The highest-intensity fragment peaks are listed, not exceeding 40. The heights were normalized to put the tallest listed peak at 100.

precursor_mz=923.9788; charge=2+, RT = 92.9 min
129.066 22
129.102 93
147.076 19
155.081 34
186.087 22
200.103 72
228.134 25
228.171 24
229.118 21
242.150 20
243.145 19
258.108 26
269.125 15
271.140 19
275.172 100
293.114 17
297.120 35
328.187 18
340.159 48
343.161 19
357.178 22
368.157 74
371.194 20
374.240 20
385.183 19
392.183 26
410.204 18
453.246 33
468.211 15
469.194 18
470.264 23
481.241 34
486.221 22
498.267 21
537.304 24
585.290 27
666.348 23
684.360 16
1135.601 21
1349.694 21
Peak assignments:
m/z 147.076: y1
m/z 275.172: y2
m/z 374.240: y3
m/z 537.304: y4
m/z 666.348: y5
m/z 1135.601: y9
m/z 1349.694: y11
m/z 129.066: b2
m/z 200.103: b3
m/z 271.140: b4
m/z 385.183: b5
m/z 498.267: b6
m/z 368.157: b5-NH3
m/z 481.241: b6-NH3
m/z 243.145: a4
m/z 186.087: AN internal
m/z 228.134: NL internal
m/z 228.171: VK internal
m/z 229.118: LD internal
m/z 242.150: IQ internal
m/z 258.108: QE internal
m/z 293.114: EY internal
m/z 328.187: LDV internal
m/z 343.161: NLD internal
m/z 357.178: QEV internal
m/z 371.194: IQE internal
m/z 392.183: VEY internal
m/z 470.264: VIQE internal
m/z 486.221: QEVE internal
Best hit: AGAANLDVIQEVEYVKQ, firm, 99%
Modifications: none
Theoretical neutral mass: 1845.9472 Da
Mass error: -2.3 ppm
Bonds covered: 11 of 16
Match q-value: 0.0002
Peptide ends: one end was not made by the enzyme
Stretches of unproven order: A1-G2, D7-V8, I9-V12

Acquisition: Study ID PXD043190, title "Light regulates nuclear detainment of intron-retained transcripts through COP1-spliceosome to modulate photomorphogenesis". Biological source: Arabidopsis thaliana. Conditions of this sample: genotype: DCS2 overexpression (YFP tag); treatment: immunoprecipitation bait DCS2 (YFP tag). The proteins had been digested by trypsin. Spectra from Orbitrap Fusion, fragmentation method HCD.